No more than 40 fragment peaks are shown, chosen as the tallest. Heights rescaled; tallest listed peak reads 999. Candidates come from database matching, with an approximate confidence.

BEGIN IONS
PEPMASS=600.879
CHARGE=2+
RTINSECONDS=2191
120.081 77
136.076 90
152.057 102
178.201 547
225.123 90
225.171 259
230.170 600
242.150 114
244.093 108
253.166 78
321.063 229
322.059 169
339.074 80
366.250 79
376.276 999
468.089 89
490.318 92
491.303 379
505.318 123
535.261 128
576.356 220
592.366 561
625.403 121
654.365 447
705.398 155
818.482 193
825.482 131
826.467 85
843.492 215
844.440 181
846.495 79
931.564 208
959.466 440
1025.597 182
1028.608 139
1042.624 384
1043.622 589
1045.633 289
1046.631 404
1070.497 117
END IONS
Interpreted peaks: {"376.276": "y1", "230.170": "tag ion", "592.366": "precursor-17^2", "576.356": "y3", "931.564": "y6", "818.482": "y5", "705.398": "y4", "825.482": "b7", "505.318": "y2", "625.403": "b5", "366.250": "b3-17", "253.166": "b2-17"}
Proposed sequence: RIILEAEK[+229.1629]
Estimated confidence: very strong
Mods: a TMT 6/10/11-plex tag on K8 | Calculated monoisotopic mass: 1199.7441 Da | Backbone bonds with an ion: 6 of 7 | Protein: GTP-binding protein Rheb (Rheb, Q921J2) | Observed mass: 1199.743 Da | Residues whose order the peaks leave open: R1-I2

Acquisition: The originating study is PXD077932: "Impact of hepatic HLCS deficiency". Sample species: Mus musculus. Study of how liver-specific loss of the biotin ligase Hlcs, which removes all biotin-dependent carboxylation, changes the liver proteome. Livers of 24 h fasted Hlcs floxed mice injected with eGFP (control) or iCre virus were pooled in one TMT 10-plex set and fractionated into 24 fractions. The sample was digested using trypsin. Spectra were recorded on Orbitrap Fusion Lumos using HCD fragmentation.